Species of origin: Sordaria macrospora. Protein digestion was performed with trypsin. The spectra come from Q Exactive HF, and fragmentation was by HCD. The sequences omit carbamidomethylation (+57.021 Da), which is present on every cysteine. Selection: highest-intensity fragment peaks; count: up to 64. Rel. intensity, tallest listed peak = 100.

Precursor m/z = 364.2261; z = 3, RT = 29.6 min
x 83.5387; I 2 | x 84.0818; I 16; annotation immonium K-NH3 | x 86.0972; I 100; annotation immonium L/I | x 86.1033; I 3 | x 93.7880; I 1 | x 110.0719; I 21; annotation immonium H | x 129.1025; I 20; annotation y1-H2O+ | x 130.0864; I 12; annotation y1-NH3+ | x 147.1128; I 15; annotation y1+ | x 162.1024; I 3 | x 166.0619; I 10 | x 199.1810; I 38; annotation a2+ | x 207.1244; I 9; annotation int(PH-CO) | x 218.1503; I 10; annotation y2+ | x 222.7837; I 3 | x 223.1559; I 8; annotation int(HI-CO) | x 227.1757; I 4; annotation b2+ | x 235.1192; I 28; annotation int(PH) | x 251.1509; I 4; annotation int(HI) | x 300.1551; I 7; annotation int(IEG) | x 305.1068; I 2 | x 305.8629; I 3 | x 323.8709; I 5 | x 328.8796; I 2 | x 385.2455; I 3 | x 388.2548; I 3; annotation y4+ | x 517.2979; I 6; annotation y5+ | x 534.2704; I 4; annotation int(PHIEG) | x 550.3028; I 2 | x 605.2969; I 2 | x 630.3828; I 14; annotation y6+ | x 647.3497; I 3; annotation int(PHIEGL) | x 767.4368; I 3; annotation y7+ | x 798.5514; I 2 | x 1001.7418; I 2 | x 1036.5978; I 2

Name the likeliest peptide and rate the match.
LLPHIEGLAK
Estimated confidence: near certain, 99%

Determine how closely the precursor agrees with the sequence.
That is an error of +1.7 ppm, since the calculated m/z is 364.2255.

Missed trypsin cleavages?
No.

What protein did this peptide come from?
Importin N-terminal domain-containing protein (SMACR_02551, A0A8S8ZGY0), residues 263 to 272.

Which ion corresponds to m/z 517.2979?
Peak m/z 517.2979 -> y5+: the last 5 residues (EGLAK), charge 1+.